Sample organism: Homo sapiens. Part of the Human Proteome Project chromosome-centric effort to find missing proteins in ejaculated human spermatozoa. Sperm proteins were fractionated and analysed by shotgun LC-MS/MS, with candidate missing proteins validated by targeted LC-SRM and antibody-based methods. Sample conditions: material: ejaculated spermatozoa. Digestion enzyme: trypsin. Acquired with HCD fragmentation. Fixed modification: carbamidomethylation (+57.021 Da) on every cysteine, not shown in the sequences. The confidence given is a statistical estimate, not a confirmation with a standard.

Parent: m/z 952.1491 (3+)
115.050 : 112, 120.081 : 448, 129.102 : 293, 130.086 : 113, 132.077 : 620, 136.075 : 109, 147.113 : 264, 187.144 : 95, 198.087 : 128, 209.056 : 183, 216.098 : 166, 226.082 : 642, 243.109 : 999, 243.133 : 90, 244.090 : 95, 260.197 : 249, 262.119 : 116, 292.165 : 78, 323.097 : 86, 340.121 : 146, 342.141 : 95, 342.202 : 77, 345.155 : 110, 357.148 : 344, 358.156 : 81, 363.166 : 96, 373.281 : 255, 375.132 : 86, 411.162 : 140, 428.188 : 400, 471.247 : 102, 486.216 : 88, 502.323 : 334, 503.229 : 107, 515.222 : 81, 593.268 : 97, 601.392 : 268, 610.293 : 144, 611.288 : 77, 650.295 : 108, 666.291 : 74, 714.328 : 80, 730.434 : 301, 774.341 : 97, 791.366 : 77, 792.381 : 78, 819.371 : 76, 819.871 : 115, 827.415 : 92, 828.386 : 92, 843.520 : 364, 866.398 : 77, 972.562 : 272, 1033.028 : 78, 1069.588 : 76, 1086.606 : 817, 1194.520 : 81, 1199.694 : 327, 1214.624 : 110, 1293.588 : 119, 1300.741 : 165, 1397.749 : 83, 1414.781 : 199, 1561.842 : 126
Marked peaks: 147.113 [y1], 260.197 [y2], 373.281 [y3], 187.144 [y3 2+], 502.323 [y4], 601.392 [y5], 730.434 [y6], 843.520 [y7], 972.562 [y8], 1086.606 [y9], 1199.694 [y10], 1300.741 [y11], 1414.781 [y12], 1561.842 [y13], 243.109 [b2], 357.148 [b3], 428.188 [b4], 515.222 [b5], 791.366 [b7], 1194.520 [b10], 1293.588 [b11], 129.102 [y1-H2O], 130.086 [y1-NH3], 1397.749 [y12-NH3], 226.082 [b2-NH3], 340.121 [b3-NH3], 411.162 [b4-NH3], 610.293 [b6-H2O], 774.341 [b7-NH3], 819.371 [b14-H2O 2+], 819.871 [b14-NH3 2+], 198.087 [internal NT-H2O], 216.098 [internal NT], 243.133 [internal EL], 262.119 [internal FN], 292.165 [internal YK], 342.202 [internal LEV], 345.155 [internal FNT-H2O], 363.166 [internal FNT], 375.132 [internal DCV], 471.247 [internal ELEV], 486.216 [internal NELE], 503.229 [internal KDCV], 120.081 [F immonium], 136.075 [Y immonium]
Candidate: NQNASLYKDCVFNTLNELEVELLK
Confidence: 99%
Alternative assignments: none found
Modified residues: only the fixed ones
Chemical formula: C125H200N32O42S
Mass error: +1.3 ppm
Matched intensity: 81%
Bonds covered: 19 of 23
Source protein: Protein FAM209B (FAM209B, Q5JX69)
Neutral mass: 2853.425 Da
Stretches of unproven order: N1-Q2, L6-Y7, K8-C10